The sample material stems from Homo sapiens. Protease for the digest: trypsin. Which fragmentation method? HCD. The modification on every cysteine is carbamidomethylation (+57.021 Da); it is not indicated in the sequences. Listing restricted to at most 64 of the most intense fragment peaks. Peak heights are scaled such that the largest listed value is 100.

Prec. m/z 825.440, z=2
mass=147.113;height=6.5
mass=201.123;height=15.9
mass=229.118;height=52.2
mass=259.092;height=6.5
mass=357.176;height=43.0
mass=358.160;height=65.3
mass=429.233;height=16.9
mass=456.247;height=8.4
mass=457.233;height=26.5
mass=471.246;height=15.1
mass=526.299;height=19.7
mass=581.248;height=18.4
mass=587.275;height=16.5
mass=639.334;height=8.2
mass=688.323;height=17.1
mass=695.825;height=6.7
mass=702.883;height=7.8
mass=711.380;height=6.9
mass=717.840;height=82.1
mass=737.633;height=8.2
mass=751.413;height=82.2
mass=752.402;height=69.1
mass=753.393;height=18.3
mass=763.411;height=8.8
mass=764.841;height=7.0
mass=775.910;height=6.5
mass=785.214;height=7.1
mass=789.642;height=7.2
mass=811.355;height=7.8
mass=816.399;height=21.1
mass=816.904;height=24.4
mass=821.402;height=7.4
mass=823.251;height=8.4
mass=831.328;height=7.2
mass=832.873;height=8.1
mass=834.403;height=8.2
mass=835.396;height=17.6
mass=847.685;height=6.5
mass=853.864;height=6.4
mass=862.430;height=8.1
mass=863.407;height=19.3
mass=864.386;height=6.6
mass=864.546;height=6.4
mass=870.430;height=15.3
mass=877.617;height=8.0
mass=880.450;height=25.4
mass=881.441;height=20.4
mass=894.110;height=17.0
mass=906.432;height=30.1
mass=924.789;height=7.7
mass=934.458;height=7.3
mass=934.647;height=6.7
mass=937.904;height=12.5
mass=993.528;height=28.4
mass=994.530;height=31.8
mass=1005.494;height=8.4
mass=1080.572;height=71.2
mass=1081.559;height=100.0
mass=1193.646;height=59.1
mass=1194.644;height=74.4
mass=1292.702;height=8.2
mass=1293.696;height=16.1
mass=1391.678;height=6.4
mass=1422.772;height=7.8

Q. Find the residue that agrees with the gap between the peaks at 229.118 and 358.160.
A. Subtraction gives 129.042, which matches the residue mass of glutamine (Q) with deamidation (129.043).

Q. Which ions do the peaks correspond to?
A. 147.11 is y1; 526.30 is y4; 751.41 is y6; 880.45 is y7; 993.53 is y8; 1080.57 is y9; 1193.65 is y10; 1292.70 is y11; 711.38 is y12 2+; 775.91 is y13 2+; 229.12 is b2; 358.16 is b3; 457.23 is b4; 752.40 is b13 2+; 862.43 is y7-H2O; 702.88 is y12-NH3 2+; 639.33 is b6-H2O; 753.39 is b7-NH3; 201.12 is a2; 429.23 is a4; 259.09 is int(EQ[Deamidated]); 471.25 is int(EQ[Deamidated]VL); 994.53 is y8 13C; 1194.64 is y10 13C

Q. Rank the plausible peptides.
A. VEQ[Deamidated]VLSLEPQHELK
Chance of being right: 0.95

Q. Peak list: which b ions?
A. b2, b3, b4 and b13.